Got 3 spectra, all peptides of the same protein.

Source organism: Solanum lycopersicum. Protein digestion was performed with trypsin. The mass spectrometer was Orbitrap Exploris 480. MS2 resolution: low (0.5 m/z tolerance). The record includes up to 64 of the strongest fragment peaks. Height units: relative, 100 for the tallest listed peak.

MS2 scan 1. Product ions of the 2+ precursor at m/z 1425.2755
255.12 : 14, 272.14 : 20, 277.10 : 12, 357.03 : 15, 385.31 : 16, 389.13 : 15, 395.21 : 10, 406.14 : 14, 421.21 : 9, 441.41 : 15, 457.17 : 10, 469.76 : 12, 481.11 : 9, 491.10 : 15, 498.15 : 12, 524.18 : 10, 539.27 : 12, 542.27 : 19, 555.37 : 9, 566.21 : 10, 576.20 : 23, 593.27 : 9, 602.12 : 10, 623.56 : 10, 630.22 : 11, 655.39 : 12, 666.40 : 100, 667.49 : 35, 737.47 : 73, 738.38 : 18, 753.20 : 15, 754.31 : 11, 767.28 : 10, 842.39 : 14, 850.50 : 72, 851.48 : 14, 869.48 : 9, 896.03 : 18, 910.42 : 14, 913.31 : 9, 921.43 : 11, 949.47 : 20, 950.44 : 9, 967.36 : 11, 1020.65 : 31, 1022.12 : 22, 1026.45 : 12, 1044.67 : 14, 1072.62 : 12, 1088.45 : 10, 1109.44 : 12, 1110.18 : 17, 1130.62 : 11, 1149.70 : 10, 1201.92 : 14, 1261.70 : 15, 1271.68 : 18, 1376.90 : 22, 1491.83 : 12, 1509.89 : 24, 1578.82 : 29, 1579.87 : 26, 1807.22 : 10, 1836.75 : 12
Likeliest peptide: FEEIGLQNINISDDLQAVIAPAILPR
Certainty: near certain, 99%
Peak annotations:
  666.40 y6
  737.47 y7
  850.50 y8
  667.49 y6 iso1
  1020.65 y10
  1578.82 y15
  1579.87 y15 iso1
  576.20 b5
  1376.90 y13
  272.14 y2
  949.47 y9
  1271.68 b11
  738.38 y7 iso1
  385.31 y3
  1261.70 y12
  389.13 b3-NH3
  255.12 y2-NH3
  406.14 b3
  851.48 y8 iso1
  277.10 b2
  1026.45 b9-H2O
  1491.83 y14
  1130.62 a10 or y11-H2O
  913.31 b8-H2O
  950.44 y9 iso1

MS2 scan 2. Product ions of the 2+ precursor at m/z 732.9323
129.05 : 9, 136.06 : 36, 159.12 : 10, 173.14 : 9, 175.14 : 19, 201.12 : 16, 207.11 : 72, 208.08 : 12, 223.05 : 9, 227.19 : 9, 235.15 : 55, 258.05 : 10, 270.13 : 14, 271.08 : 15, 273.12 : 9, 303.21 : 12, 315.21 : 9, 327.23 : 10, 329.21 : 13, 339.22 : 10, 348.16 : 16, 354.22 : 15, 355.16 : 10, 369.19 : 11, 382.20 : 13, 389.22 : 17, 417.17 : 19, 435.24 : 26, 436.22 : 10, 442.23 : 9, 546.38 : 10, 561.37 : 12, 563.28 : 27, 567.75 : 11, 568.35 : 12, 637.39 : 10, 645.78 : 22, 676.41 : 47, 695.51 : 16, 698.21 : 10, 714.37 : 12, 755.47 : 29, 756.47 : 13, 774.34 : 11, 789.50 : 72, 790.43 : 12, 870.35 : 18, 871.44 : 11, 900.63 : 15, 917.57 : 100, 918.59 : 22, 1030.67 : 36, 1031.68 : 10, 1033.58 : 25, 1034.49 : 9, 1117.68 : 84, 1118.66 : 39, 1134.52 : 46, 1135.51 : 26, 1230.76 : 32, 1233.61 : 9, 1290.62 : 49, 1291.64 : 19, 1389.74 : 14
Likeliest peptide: SFLSLQILQFIR
Certainty: near certain, 99%
Peak annotations:
  917.57 y7
  1117.68 y9
  789.50 y6
  207.11 a2
  235.15 b2
  1290.62 b11
  676.41 y5 or b6
  1118.66 y9 iso1
  1030.67 y8
  1230.76 y10
  563.28 y4
  435.24 b4 or y3
  918.59 y7 iso1
  175.14 y1
  417.17 b4-H2O
  1291.64 b11 iso1
  348.16 b3
  270.13 y2-H2O
  790.43 y6 iso1
  546.38 y4-NH3
  1031.68 y8 iso1

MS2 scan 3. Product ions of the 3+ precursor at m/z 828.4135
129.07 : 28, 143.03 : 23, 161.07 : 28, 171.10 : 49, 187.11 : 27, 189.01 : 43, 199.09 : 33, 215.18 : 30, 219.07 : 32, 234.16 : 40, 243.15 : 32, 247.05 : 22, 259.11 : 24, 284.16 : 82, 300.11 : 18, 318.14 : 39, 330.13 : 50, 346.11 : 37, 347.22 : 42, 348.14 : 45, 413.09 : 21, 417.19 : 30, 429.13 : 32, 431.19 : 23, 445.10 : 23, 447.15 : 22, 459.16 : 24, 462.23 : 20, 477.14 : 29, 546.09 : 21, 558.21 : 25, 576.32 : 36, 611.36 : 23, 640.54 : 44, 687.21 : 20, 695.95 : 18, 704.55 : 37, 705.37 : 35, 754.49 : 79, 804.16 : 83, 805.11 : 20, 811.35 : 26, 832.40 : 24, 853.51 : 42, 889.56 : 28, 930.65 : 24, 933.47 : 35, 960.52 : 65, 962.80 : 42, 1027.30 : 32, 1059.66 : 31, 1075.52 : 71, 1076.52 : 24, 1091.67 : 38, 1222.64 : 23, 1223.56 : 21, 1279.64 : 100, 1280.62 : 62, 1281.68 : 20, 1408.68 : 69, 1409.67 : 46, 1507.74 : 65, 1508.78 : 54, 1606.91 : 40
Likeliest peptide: STIEEAM[Oxidation]VVVEGFDAGKEIDLSK
Certainty: near certain, 99%
Peak annotations:
  1279.64 y12
  804.16 y15++
  284.16 b3-H2O
  754.49 y14++
  1075.52 y10 or b10
  1408.68 y13 or b13
  960.52 y9
  1507.74 y14
  1280.62 y12 iso1
  1508.78 y14 iso1
  171.10 b2-H2O
  640.54 y12++
  189.01 b2
  347.22 y3
  962.80 y18++
  853.51 y16++
  234.16 y2
  1606.91 y15
  1091.67 y20++
  1027.30 y19++
  161.07 a2
  129.07 y1-H2O
  889.56 y8
  558.21 y5-NH3
  832.40 y7
  1222.64 y11
  445.10 y8++ or y4-NH3
  431.19 b4
  1223.56 y11 iso1
  462.23 y4
  695.95 b13-H2O++ or y13-H2O++

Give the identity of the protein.
Plastid lipid-associated protein/fibrillin conserved domain-containing protein (LOC101264541, A0A3Q7HS54).

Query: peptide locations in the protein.
STIEEAMVVVEGFDAGKEIDLSK (79-101), FEEIGLQNINISDDLQAVIAPAILPR (187-212), SFLSLQILQFIR (213-224).

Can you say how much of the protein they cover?
The coverage comes to 61 of 275 residues, or 22%.